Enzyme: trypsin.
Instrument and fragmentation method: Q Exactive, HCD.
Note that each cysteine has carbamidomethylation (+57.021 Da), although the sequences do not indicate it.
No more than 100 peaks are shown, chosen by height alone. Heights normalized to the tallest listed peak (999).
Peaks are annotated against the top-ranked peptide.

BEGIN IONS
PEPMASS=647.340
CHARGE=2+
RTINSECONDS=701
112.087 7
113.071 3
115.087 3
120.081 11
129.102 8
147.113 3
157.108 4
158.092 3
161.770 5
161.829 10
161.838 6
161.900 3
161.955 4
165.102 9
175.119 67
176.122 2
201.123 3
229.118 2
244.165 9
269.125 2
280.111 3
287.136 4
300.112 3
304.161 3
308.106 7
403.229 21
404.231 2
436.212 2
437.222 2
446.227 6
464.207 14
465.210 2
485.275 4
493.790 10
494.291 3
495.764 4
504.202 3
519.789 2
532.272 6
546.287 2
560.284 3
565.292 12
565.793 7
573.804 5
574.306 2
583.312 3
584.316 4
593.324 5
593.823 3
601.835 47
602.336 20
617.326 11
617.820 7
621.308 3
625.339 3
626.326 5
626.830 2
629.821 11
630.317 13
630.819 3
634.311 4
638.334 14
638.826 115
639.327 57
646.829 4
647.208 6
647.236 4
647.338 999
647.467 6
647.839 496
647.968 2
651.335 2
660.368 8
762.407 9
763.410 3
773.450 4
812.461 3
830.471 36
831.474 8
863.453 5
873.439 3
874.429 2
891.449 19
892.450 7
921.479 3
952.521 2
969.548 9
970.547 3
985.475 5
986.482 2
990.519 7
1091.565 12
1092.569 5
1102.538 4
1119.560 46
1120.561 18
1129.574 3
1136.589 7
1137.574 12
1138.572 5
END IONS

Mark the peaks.
ion	m/z
y1 +R	175.119
y2 +E	304.161
y3 +V	403.229
y4 +E	532.272
y5 +K	660.368
y6 +L	773.450
y7 +G	830.471
y8(2+) +R	493.790
y9(2+) +C	573.804
b2 +FC	308.106
b3 +R	464.207
b5 +GL	634.311
b6 +K	762.407
b7 +E	891.449
b7(2+)	446.227
b8 +V	990.519
b8(2+)	495.764
b9 +E	1119.560
b9(2+)	560.284
y1-H2O	157.108
y1-NH3	158.092
y2-NH3	287.136
y7-H2O	812.461
y8-NH3	969.548
y8-NH3(2+)	485.275
y9-NH3	1129.574
y9-NH3(2+)	565.292
b4-NH3	504.202
b7-H2O	873.439
b7-NH3	874.429
b7-H2O(2+)	437.222
b9-NH3	1102.538
a2	280.111
a3	436.212
a7	863.453
a9	1091.565
p-H2O(2+)	638.334
p-NH3(2+)	638.826
p(2+)	647.338
internal EV-CO	201.123
internal EV	229.118
immonium R-NH3	112.087
immonium F	120.081
y1 isotope	176.122
y3 isotope	404.231
b3 isotope	465.210
y8(2+) isotope	494.291
y9-NH3(2+) isotope	565.793
y9(2+) isotope	574.306
p-NH3(2+) isotope	639.327
p(2+) isotope	647.839
b6 isotope	763.410
y7 isotope	831.474
b7 isotope	892.450
y8-NH3 isotope	970.547
a9 isotope	1092.569
b9 isotope	1120.561

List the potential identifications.
- FCRGLKEVER | 99%

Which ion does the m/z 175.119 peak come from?
Peak at m/z 175.119, assigned y1: the last residue (R), charge 1+.

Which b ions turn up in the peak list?
b2, b3, b5, b6, b7, b8 and b9.